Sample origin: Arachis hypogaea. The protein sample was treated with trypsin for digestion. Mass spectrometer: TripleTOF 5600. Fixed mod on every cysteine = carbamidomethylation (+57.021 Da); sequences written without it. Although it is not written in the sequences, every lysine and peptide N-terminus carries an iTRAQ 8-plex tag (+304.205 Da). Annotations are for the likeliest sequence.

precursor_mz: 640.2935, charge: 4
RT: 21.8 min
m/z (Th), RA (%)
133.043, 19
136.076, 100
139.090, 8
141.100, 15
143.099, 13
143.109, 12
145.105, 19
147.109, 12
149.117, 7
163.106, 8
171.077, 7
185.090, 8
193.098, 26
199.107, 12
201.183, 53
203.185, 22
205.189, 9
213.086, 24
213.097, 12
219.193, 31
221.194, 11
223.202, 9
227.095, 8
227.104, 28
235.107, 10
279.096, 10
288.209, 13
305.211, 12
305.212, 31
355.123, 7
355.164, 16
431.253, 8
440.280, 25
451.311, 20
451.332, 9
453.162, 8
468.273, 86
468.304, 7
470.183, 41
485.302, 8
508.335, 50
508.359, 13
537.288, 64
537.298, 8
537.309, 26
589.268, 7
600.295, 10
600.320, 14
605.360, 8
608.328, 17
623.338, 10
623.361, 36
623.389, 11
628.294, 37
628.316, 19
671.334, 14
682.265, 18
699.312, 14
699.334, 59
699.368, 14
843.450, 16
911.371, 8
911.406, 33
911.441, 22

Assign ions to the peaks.
136.08 -> Imm-Y, 468.27 -> b1, 699.33 -> b3, 508.34 -> y2, 470.18 -> int DPEQ, 623.36 -> y3, 911.41 -> b5, 440.28 -> a1, 451.31 -> y1, 628.32 -> b2, 133.04 -> Imm-C(cam), 682.27 -> int PDPEQD, 843.45 -> y5, 600.32 -> a2, 671.33 -> a3, 305.21 -> cleaved tag, 605.36 -> y3-H2O

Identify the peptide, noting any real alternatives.
  YCAPDPEQDFSTGYDGK (almost certain)

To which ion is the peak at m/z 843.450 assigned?
The peak at m/z 843.450 is y5: the last 5 residues (GYDGK), charge 1+.

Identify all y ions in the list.
y1, y2, y3 and y5.

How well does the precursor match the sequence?
-17.3 ppm, based on a calculated m/z of 640.3046.